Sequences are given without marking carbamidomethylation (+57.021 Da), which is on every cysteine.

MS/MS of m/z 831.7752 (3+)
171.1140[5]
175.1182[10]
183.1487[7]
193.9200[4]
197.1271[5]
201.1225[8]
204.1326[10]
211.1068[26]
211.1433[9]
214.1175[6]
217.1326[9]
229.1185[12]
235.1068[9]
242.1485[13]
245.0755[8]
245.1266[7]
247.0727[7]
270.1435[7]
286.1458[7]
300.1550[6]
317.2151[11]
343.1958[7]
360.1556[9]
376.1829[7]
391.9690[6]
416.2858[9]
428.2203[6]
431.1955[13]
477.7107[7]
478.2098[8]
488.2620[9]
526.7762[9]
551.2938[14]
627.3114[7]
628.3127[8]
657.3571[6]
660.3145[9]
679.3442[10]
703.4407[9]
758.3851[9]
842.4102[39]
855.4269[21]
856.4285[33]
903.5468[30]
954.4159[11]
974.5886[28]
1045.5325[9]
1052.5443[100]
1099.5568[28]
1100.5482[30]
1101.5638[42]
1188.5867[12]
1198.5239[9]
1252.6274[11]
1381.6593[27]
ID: MDLALLTLQIEAEPLYQTFQR - 99%
Mods: none | Chemical formula: C113H181N27O34S | Explained intensity: 35% | Bond coverage: 11 of 20 | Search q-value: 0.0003 | Protein: EEF2 (MEDL_35982, A0A8S3SWV3) | Protein positions: 141-161 | Species: Mytilus edulis | Neutral mass: 2492.304 Da | Order not fixed by the main ion series: M1-D2, T7-I10, A12-E13, P14-L15, T18-Q20
Peak annotations:
175.1182 y(1)
247.0727 b(2)
286.1458 y(2)-NH3
300.1550 internal DLA
343.1958 internal TLQ
360.1556 b(3)
431.1955 b(4)
526.7762 y(8) 2+
551.2938 y(4)
657.3571 b(6)
679.3442 y(5)
842.4102 y(6)
1052.5443 y(8)
1252.6274 y(10)
1381.6593 y(11)

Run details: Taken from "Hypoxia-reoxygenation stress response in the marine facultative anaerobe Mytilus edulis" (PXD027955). The sample is from Mytilus edulis. Digestion: trypsin. The instrument used was Q Exactive.